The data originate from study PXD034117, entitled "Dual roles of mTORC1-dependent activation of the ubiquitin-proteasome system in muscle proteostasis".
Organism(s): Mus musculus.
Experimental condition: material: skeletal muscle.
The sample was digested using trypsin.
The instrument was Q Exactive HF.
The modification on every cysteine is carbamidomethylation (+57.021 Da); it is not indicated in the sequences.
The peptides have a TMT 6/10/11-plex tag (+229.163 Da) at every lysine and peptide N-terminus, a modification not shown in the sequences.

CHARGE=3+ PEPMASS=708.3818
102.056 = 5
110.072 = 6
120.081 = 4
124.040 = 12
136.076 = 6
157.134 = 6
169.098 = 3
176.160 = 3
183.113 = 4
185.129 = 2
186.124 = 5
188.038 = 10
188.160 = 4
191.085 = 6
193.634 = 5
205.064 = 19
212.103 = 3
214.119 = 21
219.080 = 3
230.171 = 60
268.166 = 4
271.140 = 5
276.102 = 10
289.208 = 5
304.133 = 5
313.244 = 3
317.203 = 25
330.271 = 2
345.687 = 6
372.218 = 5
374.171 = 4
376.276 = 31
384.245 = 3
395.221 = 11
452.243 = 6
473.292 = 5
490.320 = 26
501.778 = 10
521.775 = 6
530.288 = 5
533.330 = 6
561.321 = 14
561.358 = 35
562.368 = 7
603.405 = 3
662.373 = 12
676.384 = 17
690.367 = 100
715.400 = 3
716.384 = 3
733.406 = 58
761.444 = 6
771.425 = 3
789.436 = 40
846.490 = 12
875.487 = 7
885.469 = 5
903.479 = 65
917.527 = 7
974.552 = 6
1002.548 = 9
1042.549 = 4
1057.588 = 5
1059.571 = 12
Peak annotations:
m/z 102.056: Imm-E
m/z 120.081: Imm-F
m/z 157.134: internal-AL-CO
m/z 185.129: internal-AL
m/z 186.124: internal-VN-CO
m/z 191.085: internal-M[+15.9949]A-CO
m/z 205.064: internal-GM[+15.9949]
m/z 214.119: internal-VN
m/z 219.080: internal-M[+15.9949]A
m/z 230.171: intact tag
m/z 271.140: internal-NVG
m/z 276.102: internal-GM[+15.9949]A
m/z 289.208: a1
m/z 304.133: internal-VGM[+15.9949]
m/z 317.203: b1
m/z 374.171: internal-PFE
m/z 376.276: y1
m/z 473.292: y2-NH3
m/z 490.320: y2
m/z 533.330: a3
m/z 561.321: b3
m/z 561.358: y3
m/z 662.373: a4
m/z 676.384: y4
m/z 690.367: b4
m/z 715.400: y5-H2O
m/z 716.384: y5-NH3
m/z 733.406: y5
m/z 761.444: a5
m/z 771.425: b5-H2O
m/z 789.436: b5
m/z 846.490: y6
m/z 875.487: a6
m/z 885.469: b6-H2O
m/z 903.479: b6
m/z 917.527: y7
m/z 974.552: a7
m/z 1002.548: b7
m/z 1042.549: b8-NH3
m/z 1057.588: y9-CH4SO
m/z 1059.571: b8
Proposed sequence: SPFEVNVGM[+15.9949]ALGDANK, almost certain
Mods: oxidation on M9 | Chemical formula: C87[13C]8H153N21[15N]2O29S | Theoretical neutral mass: 2122.1134 Da | Intensity explained: 84% | Cleavages seen: 14 of 15 | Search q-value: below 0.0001 | Protein: Filamin-C (Flnc, Q8VHX6) | Species: Mus musculus | Precursor neutral mass: 2122.124 Da | Order taken from the database: P2-F3